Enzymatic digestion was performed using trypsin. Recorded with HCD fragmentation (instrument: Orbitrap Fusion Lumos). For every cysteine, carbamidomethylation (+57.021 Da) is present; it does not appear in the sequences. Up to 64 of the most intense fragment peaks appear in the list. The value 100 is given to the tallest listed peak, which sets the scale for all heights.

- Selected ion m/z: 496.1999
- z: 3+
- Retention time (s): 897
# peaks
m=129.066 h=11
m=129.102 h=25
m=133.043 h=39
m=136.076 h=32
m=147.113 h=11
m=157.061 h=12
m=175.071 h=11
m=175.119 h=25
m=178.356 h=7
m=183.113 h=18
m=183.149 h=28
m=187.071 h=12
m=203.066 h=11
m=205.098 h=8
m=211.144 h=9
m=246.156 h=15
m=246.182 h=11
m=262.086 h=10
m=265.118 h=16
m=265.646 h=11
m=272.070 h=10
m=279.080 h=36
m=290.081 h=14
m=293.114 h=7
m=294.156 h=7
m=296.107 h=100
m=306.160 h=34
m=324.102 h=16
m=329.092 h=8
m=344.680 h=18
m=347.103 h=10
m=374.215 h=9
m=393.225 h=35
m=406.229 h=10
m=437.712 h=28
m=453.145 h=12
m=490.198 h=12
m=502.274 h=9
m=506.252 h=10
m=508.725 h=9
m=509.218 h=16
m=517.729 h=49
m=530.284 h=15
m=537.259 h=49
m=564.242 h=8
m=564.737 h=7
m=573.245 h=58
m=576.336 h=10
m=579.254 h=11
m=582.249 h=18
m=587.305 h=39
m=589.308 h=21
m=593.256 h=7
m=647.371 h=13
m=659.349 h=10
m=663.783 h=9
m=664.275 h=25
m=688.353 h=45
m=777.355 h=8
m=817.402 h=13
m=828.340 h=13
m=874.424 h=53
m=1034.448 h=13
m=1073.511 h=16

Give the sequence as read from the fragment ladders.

Precursor m/z 496.1999 at 3+ works out to 1485.578 Da neutral mass.

y-ion series, C-terminus onward, starting at 19.018 (water plus a proton):
y1 175.119: +156.101 = R
y2 246.156: +71.037 = A
y3 393.225: +147.069 = F
y4 530.284: +137.059 = H
y5 587.305: +57.021 = G
y6 688.353: +101.048 = T
y7 817.402: +129.049 = E
y8 874.424: +57.022 = G
y9 1034.448: +160.024 = C(+57.02)
Whole peptide (MH+) minus the last y ion: 452.14 = an unassigned stretch

Take a proton (1.007) as the start and read the b series from the N-terminus:
b2 324.102: +323.095 = perhaps C(+57.02) + Y (order unknown)
b3 453.145: +129.043 = E

Sequence with mass gaps: [gap 323.095]ECGETGHFAR.

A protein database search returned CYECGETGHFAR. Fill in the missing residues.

323.095 Da is C[Carbamidomethyl]Y, whose residues add up to 323.094.
The peptide's calculated mass is 1485.577 Da.

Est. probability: 0.99
Labelled peaks: 175.12 [y(1)+]; 246.16 [y(2)+]; 393.23 [y(3)+]; 530.28 [y(4)+]; 265.65 [y(4)++]; 587.31 [y(5)+]; 294.16 [y(5)++]; 688.35 [y(6)+]; 344.68 [y(6)++]; 817.40 [y(7)+]; 874.42 [y(8)+]; 437.71 [y(8)++]; 1034.45 [y(9)+]; 517.73 [y(9)++]; 582.25 [y(10)++]; 663.78 [y(11)++]; 324.10 [b(2)+]; 453.15 [b(3)+]; 508.73 [y(9)-H2O++]; 509.22 [y(9)-NH3++]; 573.25 [y(10)-H2O++]; 133.04 [a(1)+]; 296.11 [a(2)+]; 490.20 [precursor-H2O+++]; 187.07 [GE internal]; 262.09 [EC-CO internal]; 265.12 [YE-CO internal]; 272.07 [EC-H2O internal]; 290.08 [EC internal]; 293.11 [YE internal]; 329.09 [ECG-H2O internal]; 347.10 [ECG internal]; 136.08 [imm. Y]